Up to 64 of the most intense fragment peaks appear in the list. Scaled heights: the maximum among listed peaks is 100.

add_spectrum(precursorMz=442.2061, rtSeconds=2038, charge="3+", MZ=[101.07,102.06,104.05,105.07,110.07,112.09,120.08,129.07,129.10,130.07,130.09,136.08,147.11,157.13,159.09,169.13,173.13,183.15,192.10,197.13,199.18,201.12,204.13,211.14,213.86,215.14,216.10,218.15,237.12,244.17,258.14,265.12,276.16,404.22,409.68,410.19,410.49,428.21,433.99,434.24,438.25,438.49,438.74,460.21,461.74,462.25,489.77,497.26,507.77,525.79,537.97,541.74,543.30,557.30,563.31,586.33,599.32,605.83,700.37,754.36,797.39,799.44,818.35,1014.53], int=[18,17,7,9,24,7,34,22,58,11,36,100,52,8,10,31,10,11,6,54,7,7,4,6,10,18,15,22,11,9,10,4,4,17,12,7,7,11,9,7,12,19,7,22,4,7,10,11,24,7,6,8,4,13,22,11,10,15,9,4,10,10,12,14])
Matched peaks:
y1 +K 147.11
y6 818.35
y6++ 409.68
y7++ +T 460.21
y8++ +Y 541.74
y1-H2O 129.10
y1-NH3 130.09
y6-CH4SO 754.36
a1 102.06
a2 215.14
M immonium 104.05
H immonium 110.07
Y immonium 136.08
W immonium 159.09
ID: EIYTSNHM[+15.9949]WK (prob. 90%)
Mods: oxidation on M8; Chemical formula: C59H85N15O18S; Calculated mass: 1323.5918 Da; Precursor error: +3.5 ppm; Matched intensity: 38%; Protein: Inositol 1,4,5-trisphosphate-gated calcium channel ITPR1 (Itpr1, P11881); Neutral mass: 1323.596 Da

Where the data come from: The sample originates from Mus musculus. Sample details: strain: C57BL/10J; extract: SDS lysate, MED FASP LysC and trypsin digest. Cleaved with trypsin. Instrument = Q Exactive HF; fragmentation = HCD.